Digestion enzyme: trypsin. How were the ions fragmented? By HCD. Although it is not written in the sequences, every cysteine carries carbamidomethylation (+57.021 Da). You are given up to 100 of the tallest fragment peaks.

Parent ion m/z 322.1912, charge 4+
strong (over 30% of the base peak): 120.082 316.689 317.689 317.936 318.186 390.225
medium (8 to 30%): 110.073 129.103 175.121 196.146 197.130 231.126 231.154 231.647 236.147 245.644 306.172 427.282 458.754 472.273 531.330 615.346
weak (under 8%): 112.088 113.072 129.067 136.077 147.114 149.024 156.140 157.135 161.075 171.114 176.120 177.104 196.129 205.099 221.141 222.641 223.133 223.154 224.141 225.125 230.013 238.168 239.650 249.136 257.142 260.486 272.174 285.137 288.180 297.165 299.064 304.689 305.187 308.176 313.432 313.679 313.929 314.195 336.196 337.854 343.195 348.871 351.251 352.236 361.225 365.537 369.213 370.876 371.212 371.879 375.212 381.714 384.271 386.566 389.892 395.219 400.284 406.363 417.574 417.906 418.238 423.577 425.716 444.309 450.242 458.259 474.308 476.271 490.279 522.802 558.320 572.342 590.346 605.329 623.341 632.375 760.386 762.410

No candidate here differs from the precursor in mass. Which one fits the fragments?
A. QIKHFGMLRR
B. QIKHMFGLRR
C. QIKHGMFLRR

A, namely QIKHFGMLRR.

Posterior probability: 99%
Annotation:
m/z 390.225: y6^2
m/z 317.936: precursor-NH3^4
m/z 316.689: y5^2
m/z 120.082: imm(F)
m/z 317.689: precursor-H2O^4
m/z 318.186: precursor-NH3^4+i
m/z 458.754: y7^2
m/z 110.073: imm(H)
m/z 306.172: y7^3
m/z 175.121: y1
m/z 615.346: y5-NH3
m/z 427.282: y3-NH3
m/z 245.644: b4-NH3^2
m/z 224.141: b2-H2O
m/z 522.802: y8^2
m/z 558.320: y4-NH3
m/z 260.486: y6^3
m/z 371.212: b9^3
m/z 348.871: y8^3
m/z 112.088: imm(R-NH3)
m/z 450.242: y7-NH3^2
m/z 381.714: y6-NH3^2
m/z 288.180: y4^2
m/z 177.104: int(FG-CO)
m/z 458.259: int(GMLR)
m/z 762.410: y6-NH3
m/z 285.137: int(HF)
m/z 308.176: y5-NH3^2
m/z 257.142: int(HF-CO)
m/z 352.236: b3-H2O
m/z 205.099: int(FG)
m/z 386.566: y9^3
m/z 225.125: b2-NH3
m/z 490.279: b4-NH3
m/z 444.309: y3
m/z 314.195: y2-NH3
m/z 632.375: y5